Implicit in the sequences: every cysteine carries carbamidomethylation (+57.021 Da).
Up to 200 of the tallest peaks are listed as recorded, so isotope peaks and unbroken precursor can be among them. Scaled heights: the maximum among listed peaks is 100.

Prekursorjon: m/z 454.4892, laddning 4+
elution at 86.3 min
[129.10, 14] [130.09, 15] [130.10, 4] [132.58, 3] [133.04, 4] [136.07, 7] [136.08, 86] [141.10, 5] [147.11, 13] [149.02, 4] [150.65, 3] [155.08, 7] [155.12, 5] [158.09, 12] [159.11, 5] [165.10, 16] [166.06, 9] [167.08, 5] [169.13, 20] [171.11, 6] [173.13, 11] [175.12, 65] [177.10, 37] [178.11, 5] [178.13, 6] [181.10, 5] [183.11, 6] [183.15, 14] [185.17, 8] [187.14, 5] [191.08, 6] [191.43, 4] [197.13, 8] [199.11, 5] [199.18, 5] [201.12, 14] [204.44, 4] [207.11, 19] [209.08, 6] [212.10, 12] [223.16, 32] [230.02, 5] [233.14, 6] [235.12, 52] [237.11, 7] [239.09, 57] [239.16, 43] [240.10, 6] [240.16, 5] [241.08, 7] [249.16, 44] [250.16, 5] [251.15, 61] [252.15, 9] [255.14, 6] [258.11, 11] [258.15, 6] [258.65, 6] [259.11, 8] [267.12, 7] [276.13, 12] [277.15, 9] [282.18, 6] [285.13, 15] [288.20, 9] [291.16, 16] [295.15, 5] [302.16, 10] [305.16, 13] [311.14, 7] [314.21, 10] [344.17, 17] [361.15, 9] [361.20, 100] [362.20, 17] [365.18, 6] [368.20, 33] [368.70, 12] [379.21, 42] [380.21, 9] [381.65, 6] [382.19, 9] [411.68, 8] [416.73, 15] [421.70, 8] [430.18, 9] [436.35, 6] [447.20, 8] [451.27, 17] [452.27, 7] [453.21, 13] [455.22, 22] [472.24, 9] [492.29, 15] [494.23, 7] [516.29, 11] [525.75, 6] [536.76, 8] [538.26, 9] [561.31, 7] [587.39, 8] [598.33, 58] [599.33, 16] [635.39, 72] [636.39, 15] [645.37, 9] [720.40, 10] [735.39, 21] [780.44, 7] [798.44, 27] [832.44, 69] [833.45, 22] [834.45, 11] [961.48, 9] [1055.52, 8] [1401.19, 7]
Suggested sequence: HLQLSFQEPHFYLR
Confidence: 99%
Other contenders: n/a
Modifications: none | Theoretical neutral mass: 1813.9264 Da | From protein: Forkhead box protein K1 (FOXK1, P85037) | Position in protein: 148-161 | Observed mass: 1813.928 Da | Order not fixed by the main ion series: H1-L2, S5-Q7
Peak identities: 136.08 immonium Y | 158.09 y1-NH3 | 173.13 int. LS-CO | 175.12 y1 | 183.11 int. LS-H2O | 201.12 int. LS | 223.16 a2 | 233.14 b2-H2O | 235.12 int. PH | 240.10 int. QE-H2O | 249.16 int. YL-CO | 250.16 int. YL-CO M+1 | 251.15 b2 | 252.15 b2 M+1 | 258.11 int. QE | 276.13 int. FQ | 277.15 int. YL | 285.13 int. HF | 288.20 y2 | 311.14 int. FY | 361.20 b3-H2O | 362.20 b3-H2O M+1 | 368.20 y5++ | 368.70 y5++ M+1 | 379.21 b3 | 380.21 b3 M+1 | 382.19 int. PHF | 416.73 y6++ | 451.27 y3 | 472.24 y7-H2O++ | 492.29 b4 | 536.76 y8-NH3++ | 561.31 b5-H2O | 598.33 y4 | 599.33 y4 M+1 | 735.39 y5 | 832.44 y6 | 833.45 y6 M+1 | 834.45 y6 M+2 | 961.48 y7

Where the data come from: Species: Homo sapiens. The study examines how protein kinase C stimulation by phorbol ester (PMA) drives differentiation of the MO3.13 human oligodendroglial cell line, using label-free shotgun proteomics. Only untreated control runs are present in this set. The sample: strain: MO3.13 oligodendroglial cell line; material: cells; treatment: untreated control; medium: DMEM high glucose with 10% FBS. Proteolysis: trypsin. The fragmentation method was HCD, and the measurements were made on Q Exactive.